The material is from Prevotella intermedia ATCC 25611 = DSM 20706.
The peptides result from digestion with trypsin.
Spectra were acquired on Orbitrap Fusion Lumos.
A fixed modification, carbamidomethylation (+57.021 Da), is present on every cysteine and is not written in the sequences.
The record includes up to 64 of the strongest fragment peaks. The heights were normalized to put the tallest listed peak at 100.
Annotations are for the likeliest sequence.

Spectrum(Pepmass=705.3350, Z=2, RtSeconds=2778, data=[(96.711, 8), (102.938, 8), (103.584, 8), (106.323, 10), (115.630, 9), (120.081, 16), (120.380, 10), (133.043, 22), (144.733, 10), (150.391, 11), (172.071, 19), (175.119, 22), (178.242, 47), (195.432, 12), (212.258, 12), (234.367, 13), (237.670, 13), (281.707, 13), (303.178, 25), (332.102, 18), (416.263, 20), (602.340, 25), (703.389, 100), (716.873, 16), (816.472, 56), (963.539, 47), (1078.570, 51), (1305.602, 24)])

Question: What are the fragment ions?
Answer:
175.12,y1
303.18,y2
416.26,y3
602.34,y4
703.39,y5
816.47,y6
963.54,y7
1078.57,y8
172.07,b2
332.10,b3
120.08,Imm-F
133.04,Imm-C(cam)

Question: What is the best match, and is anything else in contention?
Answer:
1) NGCDFITWIQR: 0.99

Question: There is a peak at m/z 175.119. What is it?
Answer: The ion y1 accounts for m/z 175.119: the last residue (R), charge 1+.

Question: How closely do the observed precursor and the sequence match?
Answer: The theoretical value, m/z 705.3352, yields a relative error of -0.2 ppm.

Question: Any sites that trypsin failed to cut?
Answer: Zero missed sites.

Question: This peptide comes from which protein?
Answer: Uncharacterized protein (PI172_0841, A0AAD1F6Y0), residues 135 to 145; the same sequence is also encoded elsewhere (other genes: 12).